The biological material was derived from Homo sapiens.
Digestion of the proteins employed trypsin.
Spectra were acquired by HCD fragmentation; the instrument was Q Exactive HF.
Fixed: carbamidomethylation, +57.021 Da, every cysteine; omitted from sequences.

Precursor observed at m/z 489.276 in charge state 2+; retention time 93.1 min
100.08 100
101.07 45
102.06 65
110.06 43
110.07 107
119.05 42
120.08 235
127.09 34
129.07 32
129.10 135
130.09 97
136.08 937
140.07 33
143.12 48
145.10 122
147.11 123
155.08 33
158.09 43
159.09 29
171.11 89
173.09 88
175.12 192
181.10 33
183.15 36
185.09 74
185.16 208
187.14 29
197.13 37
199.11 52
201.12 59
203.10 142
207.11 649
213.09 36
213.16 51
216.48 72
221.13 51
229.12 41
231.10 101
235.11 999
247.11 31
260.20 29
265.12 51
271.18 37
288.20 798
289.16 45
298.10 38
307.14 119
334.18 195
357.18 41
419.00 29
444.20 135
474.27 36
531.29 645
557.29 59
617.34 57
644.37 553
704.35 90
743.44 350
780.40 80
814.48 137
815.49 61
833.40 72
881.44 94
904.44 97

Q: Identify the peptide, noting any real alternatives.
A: YAVIGADLR (99%)

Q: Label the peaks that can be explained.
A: 175.12 y1, 288.20 y2, 474.27 y4, 531.29 y5, 644.37 y6, 743.44 y7, 814.48 y8, 235.11 b2, 334.18 b3, 158.09 y1-NH3, 271.18 y2-NH3, 207.11 a2, 101.07 internal GA-CO, 129.07 internal GA, 143.12 internal AV-CO, 171.11 internal AV, 185.16 internal VI-CO, 201.12 internal DL-CO, 213.16 internal VI, 229.12 internal DL, 357.18 internal IGAD, 136.08 imm(Y)